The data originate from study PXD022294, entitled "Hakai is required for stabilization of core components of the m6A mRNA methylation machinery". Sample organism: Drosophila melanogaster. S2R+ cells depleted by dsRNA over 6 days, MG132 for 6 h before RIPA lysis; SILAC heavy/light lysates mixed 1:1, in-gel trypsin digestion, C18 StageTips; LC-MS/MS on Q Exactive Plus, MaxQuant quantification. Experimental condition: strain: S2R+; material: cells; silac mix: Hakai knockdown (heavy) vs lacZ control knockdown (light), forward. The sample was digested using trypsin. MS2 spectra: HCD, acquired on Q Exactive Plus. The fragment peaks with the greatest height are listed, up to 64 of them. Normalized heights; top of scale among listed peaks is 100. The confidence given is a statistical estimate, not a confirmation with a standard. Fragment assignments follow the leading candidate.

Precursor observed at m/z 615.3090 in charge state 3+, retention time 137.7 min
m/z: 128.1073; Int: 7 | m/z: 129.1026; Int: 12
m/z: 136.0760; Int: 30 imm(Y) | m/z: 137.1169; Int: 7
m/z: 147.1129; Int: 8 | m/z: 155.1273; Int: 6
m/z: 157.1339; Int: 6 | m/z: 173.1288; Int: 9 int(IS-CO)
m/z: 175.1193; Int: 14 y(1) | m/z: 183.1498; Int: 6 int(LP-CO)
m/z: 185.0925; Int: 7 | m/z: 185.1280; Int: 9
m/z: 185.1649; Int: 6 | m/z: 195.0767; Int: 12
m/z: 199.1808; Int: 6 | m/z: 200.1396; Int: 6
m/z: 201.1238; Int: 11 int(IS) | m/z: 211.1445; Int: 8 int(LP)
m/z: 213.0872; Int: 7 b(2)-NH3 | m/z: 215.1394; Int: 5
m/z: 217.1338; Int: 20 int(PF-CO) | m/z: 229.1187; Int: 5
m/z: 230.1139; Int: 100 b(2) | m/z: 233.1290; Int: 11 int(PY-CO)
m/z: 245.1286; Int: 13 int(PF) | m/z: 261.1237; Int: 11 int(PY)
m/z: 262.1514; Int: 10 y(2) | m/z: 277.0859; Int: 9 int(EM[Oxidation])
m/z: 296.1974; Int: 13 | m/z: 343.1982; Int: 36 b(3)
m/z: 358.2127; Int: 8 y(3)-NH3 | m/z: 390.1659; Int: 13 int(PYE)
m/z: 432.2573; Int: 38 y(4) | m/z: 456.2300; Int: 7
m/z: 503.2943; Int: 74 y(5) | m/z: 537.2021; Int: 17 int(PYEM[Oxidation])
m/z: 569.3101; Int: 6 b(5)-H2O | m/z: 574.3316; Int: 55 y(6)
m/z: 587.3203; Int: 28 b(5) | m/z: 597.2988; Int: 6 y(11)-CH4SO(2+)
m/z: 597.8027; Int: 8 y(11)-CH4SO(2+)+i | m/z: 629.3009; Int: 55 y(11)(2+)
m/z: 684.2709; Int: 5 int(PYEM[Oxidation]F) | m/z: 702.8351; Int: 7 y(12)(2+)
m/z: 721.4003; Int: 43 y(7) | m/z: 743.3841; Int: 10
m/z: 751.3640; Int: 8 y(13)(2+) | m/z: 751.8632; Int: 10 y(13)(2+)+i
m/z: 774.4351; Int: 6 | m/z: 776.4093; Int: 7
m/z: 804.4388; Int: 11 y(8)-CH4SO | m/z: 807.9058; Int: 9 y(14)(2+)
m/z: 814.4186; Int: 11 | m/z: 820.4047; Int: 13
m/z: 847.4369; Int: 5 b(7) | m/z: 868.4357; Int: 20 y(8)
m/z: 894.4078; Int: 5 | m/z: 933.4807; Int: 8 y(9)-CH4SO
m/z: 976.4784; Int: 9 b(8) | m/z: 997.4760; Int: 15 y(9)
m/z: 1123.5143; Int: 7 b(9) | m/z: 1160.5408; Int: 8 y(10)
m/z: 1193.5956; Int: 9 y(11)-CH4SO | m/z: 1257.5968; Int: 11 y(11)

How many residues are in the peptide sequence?
It contains 16 residues.

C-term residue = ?
Arginine, written R.

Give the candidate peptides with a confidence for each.
TQLPFPYEM[Oxidation]FAAGISR
Chance of being right: 0.99